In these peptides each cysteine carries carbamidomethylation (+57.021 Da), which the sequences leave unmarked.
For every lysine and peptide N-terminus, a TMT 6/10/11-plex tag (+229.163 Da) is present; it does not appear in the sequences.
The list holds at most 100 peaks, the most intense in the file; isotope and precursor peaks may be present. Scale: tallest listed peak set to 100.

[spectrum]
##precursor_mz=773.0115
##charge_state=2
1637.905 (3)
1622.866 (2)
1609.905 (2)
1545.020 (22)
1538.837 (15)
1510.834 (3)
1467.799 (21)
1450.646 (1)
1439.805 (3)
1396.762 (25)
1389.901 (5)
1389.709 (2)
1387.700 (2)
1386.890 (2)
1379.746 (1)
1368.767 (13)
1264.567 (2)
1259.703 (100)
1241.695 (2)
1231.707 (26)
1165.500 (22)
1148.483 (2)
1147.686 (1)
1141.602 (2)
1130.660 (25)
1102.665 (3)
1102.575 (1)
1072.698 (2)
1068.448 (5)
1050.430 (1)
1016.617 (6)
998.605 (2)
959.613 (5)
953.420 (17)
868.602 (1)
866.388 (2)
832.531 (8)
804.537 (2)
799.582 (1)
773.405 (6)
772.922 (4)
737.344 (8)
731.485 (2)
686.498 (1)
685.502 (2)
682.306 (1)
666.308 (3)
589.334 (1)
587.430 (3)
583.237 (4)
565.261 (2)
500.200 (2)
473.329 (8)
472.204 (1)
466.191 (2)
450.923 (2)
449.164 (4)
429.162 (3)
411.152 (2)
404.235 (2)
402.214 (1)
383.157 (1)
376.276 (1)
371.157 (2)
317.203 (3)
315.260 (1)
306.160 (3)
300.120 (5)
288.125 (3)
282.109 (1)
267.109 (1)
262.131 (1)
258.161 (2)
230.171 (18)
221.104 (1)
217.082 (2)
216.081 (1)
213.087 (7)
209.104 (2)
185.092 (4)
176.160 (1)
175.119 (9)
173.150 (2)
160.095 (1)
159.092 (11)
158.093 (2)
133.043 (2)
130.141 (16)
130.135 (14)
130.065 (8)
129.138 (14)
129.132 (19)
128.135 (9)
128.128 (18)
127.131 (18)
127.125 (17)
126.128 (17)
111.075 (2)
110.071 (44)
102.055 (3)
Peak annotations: parent (1545.020) | reporter ion (129.132) | reporter ion (127.131) | cleaved tag (230.171) | reporter ion (128.128) | reporter ion (127.125) | reporter ion (126.128) | reporter ion (130.141) | reporter ion (130.135) | reporter ion (129.138) | reporter ion (128.135) | y2 (473.329) | b4 (959.613) | b1 (587.430) | b5 (1072.698) | Imm-C(cam) (133.043) | y1 (376.276) | b3 (799.582)
Match: KVICIPK
Conf.: 90%
PTMs: only the fixed ones
Precursor error: -0.5 ppm
Matched intensity: 29%
Cleavages seen: 5 of 6
From protein: Aldo-keto reductase family 1 member A1 (AKR1A1, P14550)
Residues: 257-263
Residues whose order the peaks leave open: V2-I3

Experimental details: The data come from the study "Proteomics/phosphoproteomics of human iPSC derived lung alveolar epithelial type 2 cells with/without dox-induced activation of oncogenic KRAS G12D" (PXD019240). The sample analysed here came from Homo sapiens. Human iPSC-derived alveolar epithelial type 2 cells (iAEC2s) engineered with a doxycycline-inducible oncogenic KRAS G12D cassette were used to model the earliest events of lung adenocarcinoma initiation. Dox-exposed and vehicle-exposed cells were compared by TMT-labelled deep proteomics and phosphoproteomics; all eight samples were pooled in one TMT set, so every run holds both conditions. Cleaved with trypsin. Spectra from Q Exactive HF-X. Fragment peaks have been charge-reduced to 1+ wherever their charge could be determined.